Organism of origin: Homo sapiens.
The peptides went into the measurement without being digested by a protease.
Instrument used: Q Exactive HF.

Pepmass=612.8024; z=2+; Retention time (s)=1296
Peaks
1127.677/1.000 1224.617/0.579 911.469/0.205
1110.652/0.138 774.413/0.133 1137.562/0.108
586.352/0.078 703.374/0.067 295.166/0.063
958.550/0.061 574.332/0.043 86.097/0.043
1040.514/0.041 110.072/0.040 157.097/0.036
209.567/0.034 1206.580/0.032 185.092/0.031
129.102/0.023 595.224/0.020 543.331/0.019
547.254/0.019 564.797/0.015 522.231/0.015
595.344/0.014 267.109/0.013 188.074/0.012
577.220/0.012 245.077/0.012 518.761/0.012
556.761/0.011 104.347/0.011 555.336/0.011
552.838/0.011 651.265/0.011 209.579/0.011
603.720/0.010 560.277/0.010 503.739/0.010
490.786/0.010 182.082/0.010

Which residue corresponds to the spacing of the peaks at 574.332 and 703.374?
The gap comes to 129.042. The residue that fits is glutamate (E), residue mass 129.043.

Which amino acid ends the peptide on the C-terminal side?
L/I (leucine or isoleucine).

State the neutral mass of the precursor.
The value is 1223.590 Da, the product of (m/z − 1.00728) and 2.

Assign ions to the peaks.
574.33 is y5, 703.37 is y6 +E, 774.41 is y7 +A, 911.47 is y8 +H, 1040.51 is y9 +E, 1137.56 is y10 +P, 185.09 is b2 +SP, 522.23 is b5 +EHA, 503.74 is b9 2+, 547.25 is b10 2+ +S, 560.28 is y10-H2O 2+, 157.10 is a2, 86.10 is immonium L/I, 110.07 is immonium H

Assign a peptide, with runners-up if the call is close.
SPEHAEARQSL (confidence 0.99)